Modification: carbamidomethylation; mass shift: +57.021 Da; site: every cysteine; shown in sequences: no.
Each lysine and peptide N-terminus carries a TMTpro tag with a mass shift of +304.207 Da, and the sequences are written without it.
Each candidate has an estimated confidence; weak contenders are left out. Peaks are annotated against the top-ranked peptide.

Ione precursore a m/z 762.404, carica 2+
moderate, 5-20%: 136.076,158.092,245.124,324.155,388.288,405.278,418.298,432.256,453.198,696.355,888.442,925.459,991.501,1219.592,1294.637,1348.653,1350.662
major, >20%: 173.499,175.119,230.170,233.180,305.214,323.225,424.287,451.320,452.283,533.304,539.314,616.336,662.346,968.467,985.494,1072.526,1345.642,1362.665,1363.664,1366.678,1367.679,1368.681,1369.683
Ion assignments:
mz,ion
985.49,y_9
175.12,y_1
539.31,b_2
452.28,b_1
533.30,y_5
1072.53,y_10
305.21,intact tag
662.35,y_6
424.29,a_1
968.47,y_9-NH3
432.26,y_4
158.09,y_1-NH3
453.20,int(PPEE)
888.44,y_8
245.12,y_2-NH3
324.16,int(PPE)
991.50,b_6
Putative peptide: FSPPEETGLSR [0.99]
Formula: C61[13C]7H107N15[15N]2O22
Theoretical neutral mass: 1522.7952 Da
Intensity explained: 46%
Bonds covered: 7 of 10
Neutral mass: 1522.793 Da

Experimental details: Taxon: Rattus norvegicus. The sample: material: whole brain. Cleaved with trypsin. Mass spectrometer Orbitrap Fusion, fragmentation HCD.